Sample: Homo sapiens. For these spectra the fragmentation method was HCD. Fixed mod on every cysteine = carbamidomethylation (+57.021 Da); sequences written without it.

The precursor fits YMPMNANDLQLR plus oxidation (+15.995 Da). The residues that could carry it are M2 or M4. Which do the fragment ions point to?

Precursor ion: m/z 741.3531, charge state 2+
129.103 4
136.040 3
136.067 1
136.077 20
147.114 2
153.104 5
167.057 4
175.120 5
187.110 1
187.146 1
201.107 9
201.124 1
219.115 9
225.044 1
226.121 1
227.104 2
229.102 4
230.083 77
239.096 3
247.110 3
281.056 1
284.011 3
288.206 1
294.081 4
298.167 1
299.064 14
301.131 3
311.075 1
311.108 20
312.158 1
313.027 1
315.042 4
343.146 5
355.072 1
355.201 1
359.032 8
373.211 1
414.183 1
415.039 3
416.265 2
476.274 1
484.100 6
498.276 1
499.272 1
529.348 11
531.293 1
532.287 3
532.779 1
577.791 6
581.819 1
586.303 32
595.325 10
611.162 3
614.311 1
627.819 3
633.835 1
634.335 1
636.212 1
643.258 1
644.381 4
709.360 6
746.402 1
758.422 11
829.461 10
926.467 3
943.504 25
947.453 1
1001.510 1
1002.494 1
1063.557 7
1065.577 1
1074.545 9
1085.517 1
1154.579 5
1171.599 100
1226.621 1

The ions b2 at 311.108, y10++ at 586.303 and y10 at 1171.599 fit M2 and not M4. M2 carries the modification: YM[Oxidation]PMNANDLQLR.

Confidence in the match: very high
Peak assignments: 136.077 imm. Y | 175.120 y1 | 201.107 internal-PM-CO | 229.102 internal-PM | 247.110 b2-CH4SO | 288.206 y2 | 311.108 b2 | 343.146 internal-PMN | 414.183 internal-PMNA | 416.265 y3 | 529.348 y4 | 577.791 y10-NH3++ | 586.303 y10++ | 643.258 internal-PMNAND | 644.381 y5 | 758.422 y6 | 829.461 y7 | 943.504 y8 | 1074.545 y9 | 1154.579 y10-NH3 | 1171.599 y10